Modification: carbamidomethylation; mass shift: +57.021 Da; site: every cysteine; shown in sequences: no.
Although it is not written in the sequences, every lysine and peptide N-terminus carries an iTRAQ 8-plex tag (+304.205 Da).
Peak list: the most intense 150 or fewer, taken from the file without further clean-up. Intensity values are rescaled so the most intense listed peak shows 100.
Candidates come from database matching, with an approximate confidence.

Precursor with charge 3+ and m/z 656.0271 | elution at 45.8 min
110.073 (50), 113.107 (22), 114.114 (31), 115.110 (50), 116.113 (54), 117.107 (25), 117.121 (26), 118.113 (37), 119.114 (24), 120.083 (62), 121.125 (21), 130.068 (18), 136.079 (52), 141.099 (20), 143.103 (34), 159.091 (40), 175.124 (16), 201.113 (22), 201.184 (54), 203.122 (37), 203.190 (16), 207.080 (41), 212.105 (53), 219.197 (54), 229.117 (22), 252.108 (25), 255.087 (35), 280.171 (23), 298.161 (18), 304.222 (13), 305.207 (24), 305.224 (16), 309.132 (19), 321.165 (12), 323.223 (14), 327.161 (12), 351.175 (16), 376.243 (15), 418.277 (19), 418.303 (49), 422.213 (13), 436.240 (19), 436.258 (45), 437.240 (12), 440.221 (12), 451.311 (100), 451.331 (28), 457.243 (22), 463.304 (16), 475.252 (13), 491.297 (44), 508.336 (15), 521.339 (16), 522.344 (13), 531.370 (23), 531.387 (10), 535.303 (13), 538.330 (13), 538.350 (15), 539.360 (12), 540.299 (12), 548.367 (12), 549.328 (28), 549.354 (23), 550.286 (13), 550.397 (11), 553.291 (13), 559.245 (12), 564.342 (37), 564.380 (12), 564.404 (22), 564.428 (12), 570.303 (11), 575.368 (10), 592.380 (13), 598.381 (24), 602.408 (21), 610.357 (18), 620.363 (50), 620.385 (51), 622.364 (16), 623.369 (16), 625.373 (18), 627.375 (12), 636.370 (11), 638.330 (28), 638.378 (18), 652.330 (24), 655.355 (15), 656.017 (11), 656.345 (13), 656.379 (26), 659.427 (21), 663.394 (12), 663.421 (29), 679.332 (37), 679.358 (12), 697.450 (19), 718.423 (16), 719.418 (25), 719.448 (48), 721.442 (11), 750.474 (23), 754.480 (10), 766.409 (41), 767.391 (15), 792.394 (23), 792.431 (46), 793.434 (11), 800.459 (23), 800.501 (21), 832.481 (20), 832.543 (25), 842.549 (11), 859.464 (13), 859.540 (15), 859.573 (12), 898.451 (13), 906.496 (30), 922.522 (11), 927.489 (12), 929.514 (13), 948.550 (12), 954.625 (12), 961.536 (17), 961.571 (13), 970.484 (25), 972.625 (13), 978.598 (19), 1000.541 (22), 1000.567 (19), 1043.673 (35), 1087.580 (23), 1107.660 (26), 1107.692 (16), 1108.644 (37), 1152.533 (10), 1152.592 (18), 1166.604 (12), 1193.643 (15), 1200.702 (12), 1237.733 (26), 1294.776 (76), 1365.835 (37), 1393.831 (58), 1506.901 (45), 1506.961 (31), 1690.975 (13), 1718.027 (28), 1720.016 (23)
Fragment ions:
564.342 y4
663.421 y5 +V
800.459 y6 +H
929.514 y7 +E
1000.567 y8 +A
1087.580 y9 +S
491.297 b1 +W
766.409 b3 +FQ
1166.604 b7
652.330 b8^2+ +H
463.304 a1
610.357 a2
110.073 immonium H
159.091 immonium W
113.107 reporter
114.114 reporter
115.110 reporter
116.113 reporter
117.107 reporter
117.121 reporter
118.113 reporter
119.114 reporter
Suggested sequence: WFQLSAEHVLLYR 90%
Molecular formula: C87[13C]7H140N23[15N]O22
Explained intensity: 18%
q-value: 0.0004
Measured neutral mass: 1965.059 Da
Residues the ladder does not order: F2-Q3, L10-R13

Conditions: Sample from Arachis hypogaea. The sample: run type: fraction series; material: shell; extract: high-pH reversed-phase peptide fraction; itraq channels: mixed treatment conditions. The peptides come from proteins digested with trypsin. MS used: TripleTOF 5600.